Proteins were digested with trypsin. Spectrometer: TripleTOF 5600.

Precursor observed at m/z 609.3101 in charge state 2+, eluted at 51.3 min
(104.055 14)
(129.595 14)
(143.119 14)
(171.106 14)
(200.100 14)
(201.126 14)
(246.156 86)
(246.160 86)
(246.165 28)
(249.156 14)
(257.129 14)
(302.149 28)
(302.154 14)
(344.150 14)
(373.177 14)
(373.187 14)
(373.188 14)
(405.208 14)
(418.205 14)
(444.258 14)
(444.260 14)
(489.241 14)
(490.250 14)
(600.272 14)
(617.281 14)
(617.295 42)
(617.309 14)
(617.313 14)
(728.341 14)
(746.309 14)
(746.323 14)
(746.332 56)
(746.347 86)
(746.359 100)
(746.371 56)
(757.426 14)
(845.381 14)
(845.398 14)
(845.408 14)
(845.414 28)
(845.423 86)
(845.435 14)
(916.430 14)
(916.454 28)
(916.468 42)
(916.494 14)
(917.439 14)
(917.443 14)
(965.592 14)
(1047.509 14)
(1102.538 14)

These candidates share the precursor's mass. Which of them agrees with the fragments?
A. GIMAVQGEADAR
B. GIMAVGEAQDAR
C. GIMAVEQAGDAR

C fits best.

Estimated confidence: 0.99
What each peak is: 246.156 = y(2), 418.205 = y(4), 489.241 = y(5), 617.295 = y(6), 746.347 = y(7), 845.414 = y(8), 916.454 = y(9), 1047.509 = y(10), 302.154 = b(3), 373.188 = b(4), 344.150 = y(3)-NH3, 600.272 = y(6)-NH3, 728.341 = y(7)-H2O, 143.119 = a(2), 104.055 = M immonium